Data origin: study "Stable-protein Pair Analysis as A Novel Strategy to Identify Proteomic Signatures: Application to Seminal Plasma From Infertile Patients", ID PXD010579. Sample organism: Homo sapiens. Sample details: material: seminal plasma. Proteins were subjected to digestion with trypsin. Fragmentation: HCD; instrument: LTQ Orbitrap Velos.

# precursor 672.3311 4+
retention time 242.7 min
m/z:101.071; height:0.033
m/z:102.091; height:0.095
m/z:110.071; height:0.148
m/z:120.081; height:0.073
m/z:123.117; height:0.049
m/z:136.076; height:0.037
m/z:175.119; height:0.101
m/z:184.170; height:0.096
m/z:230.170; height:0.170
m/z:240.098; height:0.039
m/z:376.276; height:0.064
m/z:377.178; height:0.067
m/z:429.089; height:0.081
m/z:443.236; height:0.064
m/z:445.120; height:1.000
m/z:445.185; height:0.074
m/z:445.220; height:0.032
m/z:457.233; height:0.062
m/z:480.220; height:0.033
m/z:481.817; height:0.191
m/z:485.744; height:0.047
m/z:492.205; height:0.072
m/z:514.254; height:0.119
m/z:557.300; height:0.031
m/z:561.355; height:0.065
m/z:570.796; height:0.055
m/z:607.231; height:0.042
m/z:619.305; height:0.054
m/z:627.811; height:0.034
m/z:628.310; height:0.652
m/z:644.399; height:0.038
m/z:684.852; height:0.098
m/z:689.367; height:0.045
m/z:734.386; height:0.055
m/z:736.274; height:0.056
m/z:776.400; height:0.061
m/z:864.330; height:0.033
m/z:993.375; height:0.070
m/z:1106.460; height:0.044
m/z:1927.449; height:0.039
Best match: (+229.16)-HQHGSHGGLDIVIIEQEDDSDR
Estimated confidence: 0.99
Molecular formula: C109[13C]4H177N34[15N]O41
Precursor error: +0.3 ppm
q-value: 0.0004
Species: Homo sapiens
Order not shown by the fragments: H1-G4, S20-D21
Labelled peaks:
ion	m/z
immonium Q	101.07
immonium H	110.07
y1	175.12
tag ion	230.17
y3	377.18
b6^2	457.23
b7^2	485.74
y4	492.21
b8^2	514.25
b9^2	570.80
y5	607.23
b10-H2O^2	619.31
b10^2	628.31
b11^2	684.85
b4	689.37
b12^2	734.39
y6	736.27
b5	776.40
y7	864.33
y8	993.38
y9	1106.46